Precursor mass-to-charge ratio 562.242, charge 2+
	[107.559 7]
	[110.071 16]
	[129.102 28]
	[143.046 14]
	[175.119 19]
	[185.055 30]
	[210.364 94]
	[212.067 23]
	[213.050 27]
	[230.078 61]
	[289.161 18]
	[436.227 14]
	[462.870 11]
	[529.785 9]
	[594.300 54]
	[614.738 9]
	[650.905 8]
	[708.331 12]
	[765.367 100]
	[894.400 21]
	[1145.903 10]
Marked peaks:
175.119  y1 +R
289.161  y2 +N
436.227  y3 +F
594.300  y5 +GT
708.331  y6 +N
765.367  y7 +G
894.400  y8 +E
230.078  b2 +DN
212.067  b2-H2O
213.050  b2-NH3
Rank 1: DNEGNGTFNR
Reliability: very strong, 99%
Alternatives: -
Mods: none; Elemental formula: C44H66N16O19; Share of listed intensity explained: 60%; Bonds covered: 7 of 9; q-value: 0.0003; From protein: Aryl-phospho-beta-D-glucosidase BglH (bglH, P40740); Taxon: Bacillus subtilis; Order not shown by the fragments: D1-N2, G6-T7

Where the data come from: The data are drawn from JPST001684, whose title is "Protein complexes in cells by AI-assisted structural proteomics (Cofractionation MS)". The biological source of the sample is Bacillus subtilis subsp. subtilis str. 168. Peptides were produced with trypsin as the protease. Instrument of acquisition: Q Exactive.